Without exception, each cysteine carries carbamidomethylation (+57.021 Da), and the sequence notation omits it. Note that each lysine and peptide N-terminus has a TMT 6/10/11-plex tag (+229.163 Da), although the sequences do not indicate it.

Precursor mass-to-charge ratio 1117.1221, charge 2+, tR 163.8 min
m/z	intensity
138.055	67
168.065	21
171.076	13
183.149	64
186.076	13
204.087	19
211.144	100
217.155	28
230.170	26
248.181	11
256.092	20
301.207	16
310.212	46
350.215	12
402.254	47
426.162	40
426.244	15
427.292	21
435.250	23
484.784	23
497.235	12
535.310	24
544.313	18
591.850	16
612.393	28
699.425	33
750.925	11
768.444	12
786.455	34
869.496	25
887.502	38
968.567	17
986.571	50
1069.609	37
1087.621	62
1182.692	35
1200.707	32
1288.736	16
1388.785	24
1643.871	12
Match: ATPLSSTVTLSM[+15.9949]SADVPLVV
Match confidence: 90%
Other possibilities: none in contention
Mods: oxidation on M12
Chemical formula: C95[13C]4H170N21[15N]O33S
Precursor error: +7.6 ppm
Matched intensity: 66%
Backbone bonds with an ion: 11 of 19
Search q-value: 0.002
Organism: Homo sapiens
Cleavage: one end was not made by the enzyme
Matched peaks: PL-CO internal (183.149), PL internal (211.144), y2 (217.155), whole tag (230.170), b1 (301.207), VPL internal (310.212), b2 (402.254), y4 (427.292), b4 (612.393), b5 (699.425), b6-H2O (768.444), b6 (786.455), b7-H2O (869.496), b7 (887.502), b8-H2O (968.567), b8 (986.571), b9-H2O (1069.609), b9 (1087.621), b10-H2O (1182.692), b10 (1200.707), b15-CH4SO (1643.871)

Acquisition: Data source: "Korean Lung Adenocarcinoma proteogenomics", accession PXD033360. The origin of the sample is Homo sapiens. Recorded for this sample: material: lung tissue; clinical group: never-smoker lung adenocarcinoma without EGFR or ALK alteration; extract: tryptic peptides, high-pH reversed-phase fraction, global proteome; fraction: 4. Digest: trypsin. Instrument: Q Exactive; fragmentation: HCD.